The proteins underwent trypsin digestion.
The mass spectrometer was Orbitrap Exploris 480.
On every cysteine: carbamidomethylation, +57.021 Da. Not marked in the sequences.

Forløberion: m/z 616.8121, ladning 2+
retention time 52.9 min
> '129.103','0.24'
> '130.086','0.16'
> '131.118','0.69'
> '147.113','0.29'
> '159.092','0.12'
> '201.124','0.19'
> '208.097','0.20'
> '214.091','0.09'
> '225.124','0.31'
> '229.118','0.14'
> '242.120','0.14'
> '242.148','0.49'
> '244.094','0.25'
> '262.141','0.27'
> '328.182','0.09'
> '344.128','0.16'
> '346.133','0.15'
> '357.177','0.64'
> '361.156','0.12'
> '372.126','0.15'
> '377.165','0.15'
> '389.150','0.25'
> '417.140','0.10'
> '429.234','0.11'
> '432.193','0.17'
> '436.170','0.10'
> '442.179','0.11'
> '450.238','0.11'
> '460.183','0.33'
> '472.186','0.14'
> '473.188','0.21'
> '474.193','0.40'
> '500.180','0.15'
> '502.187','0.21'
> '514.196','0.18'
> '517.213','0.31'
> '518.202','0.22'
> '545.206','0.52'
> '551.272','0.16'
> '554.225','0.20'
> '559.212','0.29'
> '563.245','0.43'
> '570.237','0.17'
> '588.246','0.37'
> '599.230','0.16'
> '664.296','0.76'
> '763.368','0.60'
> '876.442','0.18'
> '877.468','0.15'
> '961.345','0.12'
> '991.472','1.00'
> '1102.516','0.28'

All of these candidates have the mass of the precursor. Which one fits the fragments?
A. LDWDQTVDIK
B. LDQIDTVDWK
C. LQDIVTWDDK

Answer: C (LQDIVTWDDK). Match counts for b and y ions: 2 for A, 5 for B and 10 for C.

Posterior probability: 99%
Interpreted peaks:
147.113  y1+
262.141  y2+
377.165  y3+
563.245  y4+
664.296  y5+
763.368  y6+
876.442  y7+
991.472  y8+
242.148  b2+
357.177  b3+
129.103  y1-H2O+
130.086  y1-NH3+
1102.516  y9-NH3+
551.272  y9-H2O++
225.124  b2-NH3+
201.124  internal VT
229.118  internal DI
244.094  internal QD
417.140  internal WDD
429.234  internal DIVT
159.092  imm. W